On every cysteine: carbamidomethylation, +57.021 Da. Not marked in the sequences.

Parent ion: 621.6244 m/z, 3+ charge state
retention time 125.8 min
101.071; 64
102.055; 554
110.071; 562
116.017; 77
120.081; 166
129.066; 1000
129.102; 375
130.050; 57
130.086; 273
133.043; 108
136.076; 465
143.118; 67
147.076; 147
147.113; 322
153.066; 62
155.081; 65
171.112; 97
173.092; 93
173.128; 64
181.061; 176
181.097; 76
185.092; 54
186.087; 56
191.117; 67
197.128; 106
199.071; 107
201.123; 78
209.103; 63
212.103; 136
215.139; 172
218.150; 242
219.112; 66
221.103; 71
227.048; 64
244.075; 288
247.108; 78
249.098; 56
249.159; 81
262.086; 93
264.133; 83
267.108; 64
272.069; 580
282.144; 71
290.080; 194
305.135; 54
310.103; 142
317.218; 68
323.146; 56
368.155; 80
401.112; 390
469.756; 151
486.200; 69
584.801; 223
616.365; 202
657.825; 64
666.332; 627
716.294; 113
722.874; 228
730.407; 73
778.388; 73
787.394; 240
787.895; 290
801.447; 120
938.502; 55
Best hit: ECEIYTEHANPTTVAK
Confidence: confident
Formula: C79H123N21O29S
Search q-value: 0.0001
Protein: Actin-interacting protein 1 (Bm13695, A0A0K0IYL8)
Species: Brugia malayi
Peak labels: a1 102.055; imm H 110.071; y1-18 129.102; y1-17 130.086; imm C(cam) 133.043; imm Y 136.076; int. VA-28 143.118; y1 147.113; int. VA 171.112; int. AN 186.087; y2-17 201.123; int. HA 209.103; int. NP 212.103; y2 218.150; int. EH-18 249.098; a2 262.086; int. EH 267.108; b2-18 272.069; b2 290.080; y3 317.218; int. HAN 323.146; int. TEH 368.155; b3-18 401.112; y9^2+ 469.756; y11^2+ 584.801; y6 616.365; y12-17^2+ 657.825; y12^2+ 666.332; y13^2+ 722.874; y7 730.407; y14-18^2+ 778.388; y14^2+ 787.394; y14^2+ iso1 787.895; y8 801.447; y9 938.502

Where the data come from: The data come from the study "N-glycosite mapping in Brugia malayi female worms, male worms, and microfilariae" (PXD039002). The sample material stems from Brugia malayi. Sample details: material: whole worms; time: adult male; treatment: PNGase F deglycosylation in 18O water; extract: total tryptic peptides (no enrichment). Digestion was done with trypsin. Instrument | Q Exactive.